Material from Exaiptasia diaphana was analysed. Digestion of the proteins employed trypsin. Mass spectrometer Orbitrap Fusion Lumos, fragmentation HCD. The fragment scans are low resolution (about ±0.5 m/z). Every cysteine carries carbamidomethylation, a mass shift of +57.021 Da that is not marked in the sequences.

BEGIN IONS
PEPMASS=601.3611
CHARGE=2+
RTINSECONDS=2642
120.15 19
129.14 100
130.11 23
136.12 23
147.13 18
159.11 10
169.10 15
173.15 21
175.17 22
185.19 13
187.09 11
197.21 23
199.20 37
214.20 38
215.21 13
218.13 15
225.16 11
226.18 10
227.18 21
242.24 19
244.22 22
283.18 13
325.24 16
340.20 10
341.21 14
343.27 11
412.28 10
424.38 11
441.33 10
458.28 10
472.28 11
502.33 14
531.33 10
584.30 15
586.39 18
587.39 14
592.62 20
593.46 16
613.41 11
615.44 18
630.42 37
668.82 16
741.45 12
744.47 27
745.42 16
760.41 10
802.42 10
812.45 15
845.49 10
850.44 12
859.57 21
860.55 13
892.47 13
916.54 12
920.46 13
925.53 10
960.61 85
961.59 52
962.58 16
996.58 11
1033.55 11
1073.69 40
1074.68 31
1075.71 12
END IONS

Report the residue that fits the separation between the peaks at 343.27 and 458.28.
The residue matching the gap of 115.01 is aspartate (D), residue mass 115.03.

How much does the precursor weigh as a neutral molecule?
The neutral mass is 1200.708 Da, from (m/z − 1.00728) × 2.

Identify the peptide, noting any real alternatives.
KLTDELTLIR
Match probability: 99%
Lower-ranked matches: none close

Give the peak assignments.
y1+ at 175.17, a2+ at 214.20, b2-NH3+ at 225.16, b2+ at 242.24, b3-H2O+ at 325.24, b3+ at 343.27, b4-NH3+ at 441.33, b4+ at 458.28, y4+ at 502.33, prec-H2O++ at 592.62, y5+ at 615.44, y6+ at 744.47, y6+ iso1 at 745.42, y7+ at 859.57, y7+ iso1 at 860.55, y8+ at 960.61, y8+ iso1 at 961.59, y9+ at 1073.69, y9+ iso1 at 1074.68

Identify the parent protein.
Uncharacterized protein (A0A913WWE5), residues 115 to 124.

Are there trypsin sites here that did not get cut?
Missed cleavage count: 1; located after K1.